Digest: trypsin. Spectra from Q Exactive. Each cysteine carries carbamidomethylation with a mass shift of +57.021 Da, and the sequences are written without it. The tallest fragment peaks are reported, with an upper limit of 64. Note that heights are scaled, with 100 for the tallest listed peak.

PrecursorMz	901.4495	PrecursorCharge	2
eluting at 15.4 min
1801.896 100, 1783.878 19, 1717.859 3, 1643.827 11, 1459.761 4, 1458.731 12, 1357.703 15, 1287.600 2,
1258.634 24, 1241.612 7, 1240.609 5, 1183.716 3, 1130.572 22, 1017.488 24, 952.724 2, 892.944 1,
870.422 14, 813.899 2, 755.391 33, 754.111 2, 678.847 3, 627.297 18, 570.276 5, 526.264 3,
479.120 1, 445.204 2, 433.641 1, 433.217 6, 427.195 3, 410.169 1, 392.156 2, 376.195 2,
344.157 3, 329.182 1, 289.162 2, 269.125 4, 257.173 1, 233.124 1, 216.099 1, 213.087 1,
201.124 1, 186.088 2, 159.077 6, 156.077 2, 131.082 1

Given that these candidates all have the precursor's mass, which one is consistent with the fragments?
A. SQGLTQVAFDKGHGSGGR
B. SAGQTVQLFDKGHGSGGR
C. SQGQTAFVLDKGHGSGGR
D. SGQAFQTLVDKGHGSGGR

B

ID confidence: confident
Fragment assignments:
mz,ion
289.162,y3
376.195,y4
433.217,y5
570.276,y6
627.297,y7
755.391,y8
870.422,y9
1017.488,y10
1130.572,y11
1258.634,y12
1357.703,y13
1643.827,y16
159.077,b2
216.099,b3
344.157,b4
445.204,b5
1241.612,y12-NH3
813.899,y16-NH3++
427.195,b5-H2O
526.264,b6-H2O
131.082,a2
892.944,precursor-NH3++
1801.896,precursor
186.088,GQ internal
201.124,TV internal
329.182,QTV internal